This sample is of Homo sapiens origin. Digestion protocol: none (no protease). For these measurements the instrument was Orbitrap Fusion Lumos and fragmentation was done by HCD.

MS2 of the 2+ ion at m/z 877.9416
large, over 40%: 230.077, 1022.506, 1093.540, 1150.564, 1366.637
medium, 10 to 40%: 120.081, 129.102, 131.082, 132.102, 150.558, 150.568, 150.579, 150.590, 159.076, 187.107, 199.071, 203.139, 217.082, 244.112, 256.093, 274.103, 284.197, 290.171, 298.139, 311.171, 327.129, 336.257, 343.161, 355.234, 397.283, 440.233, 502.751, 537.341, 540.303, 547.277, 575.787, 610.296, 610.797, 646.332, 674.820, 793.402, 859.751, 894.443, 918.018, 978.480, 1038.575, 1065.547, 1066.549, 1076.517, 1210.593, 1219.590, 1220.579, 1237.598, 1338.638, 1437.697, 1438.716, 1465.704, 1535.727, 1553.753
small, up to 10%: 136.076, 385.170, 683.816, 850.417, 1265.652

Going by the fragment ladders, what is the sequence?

Precursor: m/z 877.9416; charge: 2+; neutral mass: 1753.869 Da.

The y series is read from the C-terminus and starts from water plus a proton (19.018):
y1 132.102: +113.084 = L/I
y2 203.139: +71.037 = A
y3 290.171: +87.032 = S
y 1265.652: +975.481 = a stretch of undetermined residues
Delta (MH+ - last y): 489.22 = a stretch of undetermined residues

b ions: N-terminus first, starting mass one proton (1.007):
b2 230.077: +229.070 = a gap (could be D + N, in either order)
b3 343.161: +113.084 = L/I
b5 646.332: +303.171 = a gap (could be F + R, in either order)
b6 793.402: +147.070 = F
b7 894.443: +101.041 = T
b8 1022.506: +128.063 = Q
b9 1093.540: +71.034 = A
b10 1150.564: +57.024 = G
b11 1237.598: +87.034 = S
b12 1366.637: +129.039 = E
b13 1465.704: +99.067 = V
Whole peptide (MH+, less water) minus the last b ion: 271.16 = a stretch of undetermined residues

From b 343.161, y 1265.652 and the neutral mass: 147.07 = F
From b 646.332, y 1265.652 and the neutral mass: 156.10 = R

Together the steps give {229.070}LFRFTQAGSEVSAL, with each open stretch written as its mass. L is written for L/I.

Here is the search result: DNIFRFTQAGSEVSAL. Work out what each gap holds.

Gap 229.070 -> DN (229.070)
The whole peptide comes to 1753.864 Da, against 1753.869 measured.

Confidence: 0.99
Fragment annotation: 132.102 is y1 | 203.139 is y2 | 290.171 is y3 | 1265.652 is y12 | 230.077 is b2 | 343.161 is b3 | 646.332 is b5 | 793.402 is b6 | 894.443 is b7 | 1022.506 is b8 | 1093.540 is b9 | 547.277 is b9²⁺ | 1150.564 is b10 | 575.787 is b10²⁺ | 1237.598 is b11 | 1366.637 is b12 | 683.816 is b12²⁺ | 1465.704 is b13 | 502.751 is b8-H2O²⁺ | 1076.517 is b9-NH3 | 1219.590 is b11-H2O | 1220.579 is b11-NH3 | 610.296 is b11-H2O²⁺ | 674.820 is b12-H2O²⁺ | 1535.727 is b14-NH3 | 1065.547 is a9 | 1338.638 is a12 | 131.082 is internal SA-CO | 159.076 is internal SA | 187.107 is internal VS | 199.071 is internal SE-H2O | 217.082 is internal SE | 256.093 is internal GSE-H2O | 274.103 is internal GSE | 120.081 is immonium F | 610.797 is b11-H2O²⁺ isotope | 1066.549 is a9 isotope